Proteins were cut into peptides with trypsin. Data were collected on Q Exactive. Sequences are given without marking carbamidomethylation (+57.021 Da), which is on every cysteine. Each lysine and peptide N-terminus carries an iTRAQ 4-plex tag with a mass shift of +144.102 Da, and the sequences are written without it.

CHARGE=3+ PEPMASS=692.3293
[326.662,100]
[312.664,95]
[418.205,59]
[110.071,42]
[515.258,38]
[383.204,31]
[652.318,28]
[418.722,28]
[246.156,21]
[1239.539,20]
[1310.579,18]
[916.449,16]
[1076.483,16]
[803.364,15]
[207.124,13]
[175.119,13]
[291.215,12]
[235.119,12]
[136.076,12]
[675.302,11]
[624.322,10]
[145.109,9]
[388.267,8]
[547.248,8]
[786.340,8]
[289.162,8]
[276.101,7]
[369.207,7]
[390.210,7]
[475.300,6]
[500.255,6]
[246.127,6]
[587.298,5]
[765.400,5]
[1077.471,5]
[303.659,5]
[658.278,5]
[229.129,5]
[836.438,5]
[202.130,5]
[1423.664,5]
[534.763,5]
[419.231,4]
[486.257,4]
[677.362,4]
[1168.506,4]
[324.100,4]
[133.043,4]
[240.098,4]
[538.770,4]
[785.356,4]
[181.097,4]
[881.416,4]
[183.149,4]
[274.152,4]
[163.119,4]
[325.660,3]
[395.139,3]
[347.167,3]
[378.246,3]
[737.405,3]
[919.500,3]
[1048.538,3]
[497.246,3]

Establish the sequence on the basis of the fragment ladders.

The neutral mass of the precursor (m/z 692.3293, 3+) is 2073.966 Da.

Starting from water plus a proton (19.018), the y series reads from the C-terminus:
y2 246.156: +227.138 = a gap consistent with A + R, or L/I + N, or Q + V
y 547.248: +301.092 = a gap consistent with D + W
y 675.302: +128.054 = Q
y 803.364: +128.062 = Q
y 916.449: +113.085 = L/I
y 1076.483: +160.034 = C(+57.02)
y 1239.539: +163.056 = Y
y 1310.579: +71.040 = A
y 1423.664: +113.085 = L/I
The whole peptide (MH+) lies 651.31 above the last y ion, matching residues left unassigned

b ladder as read from the N-terminus, with a proton (1.007) as the base:
b1 202.130: +201.123 = G with the terminal +144.10
b2 289.162: +87.032 = S
b3 418.205: +129.043 = E
b4 515.258: +97.053 = P
b5 652.318: +137.060 = H
b6 765.400: +113.082 = L/I
b7 836.438: +71.038 = A

Result: GSEPHLAYCLQQ{301.092}{227.138}, incomplete where a mass is shown. L is written for L/I.

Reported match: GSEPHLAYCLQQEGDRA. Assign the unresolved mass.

301.092: EGD, 301.091 by calculation
227.138: RA, 227.138 by calculation
The peptide's calculated mass is 2073.966 Da.

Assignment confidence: 98%
What each peak is:
  110.071 immonium H
  133.043 immonium C(cam)
  136.076 immonium Y
  145.109 intact tag
  181.097 y3++
  202.130 b1
  207.124 internal PH-CO
  229.129 y2-NH3
  235.119 internal PH
  246.156 y2
  289.162 b2
  324.100 internal YC
  326.662 b5++
  383.204 b6++
  390.210 a3
  395.139 internal AYC
  418.205 b3
  418.722 b7++
  497.246 b4-H2O
  500.255 b8++
  515.258 b4
  547.248 y5
  624.322 a5
  652.318 b5
  658.278 y6-NH3
  675.302 y6
  737.405 a6
  765.400 b6
  785.356 y7-H2O
  786.340 y7-NH3
  803.364 y7
  836.438 b7
  916.449 y8
  1076.483 y9
  1239.539 y10
  1310.579 y11
  1423.664 y12